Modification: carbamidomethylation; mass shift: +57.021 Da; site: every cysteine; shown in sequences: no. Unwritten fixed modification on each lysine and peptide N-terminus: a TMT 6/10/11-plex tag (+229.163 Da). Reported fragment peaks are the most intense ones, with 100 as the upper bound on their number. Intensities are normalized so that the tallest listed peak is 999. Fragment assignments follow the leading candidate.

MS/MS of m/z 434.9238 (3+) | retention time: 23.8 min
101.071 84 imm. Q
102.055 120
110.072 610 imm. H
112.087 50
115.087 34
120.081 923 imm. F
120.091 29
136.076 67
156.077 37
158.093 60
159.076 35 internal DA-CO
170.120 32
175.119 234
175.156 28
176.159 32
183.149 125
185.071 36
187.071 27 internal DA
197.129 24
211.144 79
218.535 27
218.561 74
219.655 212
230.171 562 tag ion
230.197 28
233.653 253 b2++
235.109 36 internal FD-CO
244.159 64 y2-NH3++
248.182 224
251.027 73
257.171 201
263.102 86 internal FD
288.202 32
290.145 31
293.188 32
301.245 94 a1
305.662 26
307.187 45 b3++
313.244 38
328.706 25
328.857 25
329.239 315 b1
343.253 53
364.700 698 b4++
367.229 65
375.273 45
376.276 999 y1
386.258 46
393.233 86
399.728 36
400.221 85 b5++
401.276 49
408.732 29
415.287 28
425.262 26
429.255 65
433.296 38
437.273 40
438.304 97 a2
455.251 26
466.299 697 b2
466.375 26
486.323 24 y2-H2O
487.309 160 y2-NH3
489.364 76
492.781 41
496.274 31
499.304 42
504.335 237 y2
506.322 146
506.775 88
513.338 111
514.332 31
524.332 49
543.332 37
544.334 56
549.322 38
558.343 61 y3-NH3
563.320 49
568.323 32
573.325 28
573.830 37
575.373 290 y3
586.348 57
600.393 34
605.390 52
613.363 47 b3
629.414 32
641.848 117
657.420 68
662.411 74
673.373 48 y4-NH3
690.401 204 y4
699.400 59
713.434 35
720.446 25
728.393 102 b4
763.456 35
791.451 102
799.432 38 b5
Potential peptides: {"VHFDAQK": "99%"}
Calculated mass: 1301.7498 Da; Intensity explained: 62%; Backbone bonds with an ion: 6 of 6; From protein: DnaJ (Hsp40) homolog, subfamily C, member 28 (Dnajc28, A0A8I6ACY5); Species: Rattus norvegicus; Observed mass: 1301.750 Da; Stretches of unproven order: none
Looks chimeric with: YLVGEHK [z=3] - b2 506.322, y2 513.338, b3 605.390, b4 662.411, y4 699.400, b5 791.451

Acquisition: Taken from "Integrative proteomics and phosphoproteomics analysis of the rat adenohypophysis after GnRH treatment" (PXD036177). Derived from Rattus norvegicus. The sample: material: adenohypophysis; multiplexed conditions: negative control and GnRH (gonadorelin) treated. The digesting enzyme was trypsin. The mass spectrometer used was Q Exactive HF, with HCD as the fragmentation method.